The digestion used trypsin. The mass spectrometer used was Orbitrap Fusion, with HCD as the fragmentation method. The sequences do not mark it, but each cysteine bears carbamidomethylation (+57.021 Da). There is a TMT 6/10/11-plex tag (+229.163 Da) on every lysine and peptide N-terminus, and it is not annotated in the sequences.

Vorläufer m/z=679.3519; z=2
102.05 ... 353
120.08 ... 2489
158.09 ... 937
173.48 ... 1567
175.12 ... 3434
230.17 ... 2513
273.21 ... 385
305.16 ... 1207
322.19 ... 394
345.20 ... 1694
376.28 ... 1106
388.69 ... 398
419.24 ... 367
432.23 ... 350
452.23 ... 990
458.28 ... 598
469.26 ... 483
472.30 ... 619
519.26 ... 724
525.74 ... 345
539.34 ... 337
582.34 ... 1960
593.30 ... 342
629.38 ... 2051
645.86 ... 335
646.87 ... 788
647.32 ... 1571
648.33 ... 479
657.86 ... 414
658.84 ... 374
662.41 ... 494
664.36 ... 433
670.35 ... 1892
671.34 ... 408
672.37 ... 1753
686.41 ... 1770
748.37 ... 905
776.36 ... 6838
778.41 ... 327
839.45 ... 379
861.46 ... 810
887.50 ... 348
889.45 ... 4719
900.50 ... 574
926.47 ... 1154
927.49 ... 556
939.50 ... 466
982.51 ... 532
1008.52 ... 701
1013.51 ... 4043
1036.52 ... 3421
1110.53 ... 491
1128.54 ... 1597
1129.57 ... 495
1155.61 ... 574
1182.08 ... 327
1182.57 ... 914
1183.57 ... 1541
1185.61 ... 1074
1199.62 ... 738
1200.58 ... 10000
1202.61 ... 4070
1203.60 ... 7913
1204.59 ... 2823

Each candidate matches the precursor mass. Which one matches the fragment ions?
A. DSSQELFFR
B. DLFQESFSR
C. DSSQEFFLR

A

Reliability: 0.99
Ion assignments: 102.05 -> immonium E | 120.08 -> immonium F | 158.09 -> y1-NH3 | 175.12 -> y1 | 230.17 -> cleaved tag | 305.16 -> y2-NH3 | 322.19 -> y2 | 345.20 -> b1 | 432.23 -> b2 | 452.23 -> y3-NH3 | 469.26 -> y3 | 519.26 -> b3 | 582.34 -> y4 | 647.32 -> b4 | 670.35 -> p-H2O^2+ | 748.37 -> a5 | 776.36 -> b5 | 839.45 -> y6 | 861.46 -> a6 | 889.45 -> b6 | 926.47 -> y7 | 1008.52 -> a7 | 1013.51 -> y8 | 1036.52 -> b7 | 1183.57 -> b8